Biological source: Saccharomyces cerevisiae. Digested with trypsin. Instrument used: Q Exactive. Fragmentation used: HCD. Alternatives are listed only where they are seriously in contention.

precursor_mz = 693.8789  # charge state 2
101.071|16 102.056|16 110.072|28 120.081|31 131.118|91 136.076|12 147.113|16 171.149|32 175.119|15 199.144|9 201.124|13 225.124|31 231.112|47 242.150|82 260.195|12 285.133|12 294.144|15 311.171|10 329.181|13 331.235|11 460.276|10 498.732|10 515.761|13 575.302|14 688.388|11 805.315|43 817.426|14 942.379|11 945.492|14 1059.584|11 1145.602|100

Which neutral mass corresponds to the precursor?
1385.743 Da, from (m/z − 1.00728) × 2.

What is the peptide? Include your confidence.
LQSLQEIDEAIK
Reliability: 0.99

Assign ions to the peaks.
101.071 -> immonium Q, 102.056 -> immonium E, 147.113 -> y1, 201.124 -> int SL, 225.124 -> b2-NH3, 242.150 -> b2, 260.195 -> y2, 311.171 -> b3-H2O, 329.181 -> b3, 331.235 -> y3, 460.276 -> y4, 575.302 -> y5, 688.388 -> y6, 817.426 -> y7, 945.492 -> y8, 1145.602 -> y10

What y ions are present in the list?
y1, y2, y3, y4, y5, y6, y7, y8 and y10.

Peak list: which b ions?
b2 and b3.

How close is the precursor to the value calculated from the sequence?
Referenced to the computed m/z of 693.8774, the error is +2.2 ppm.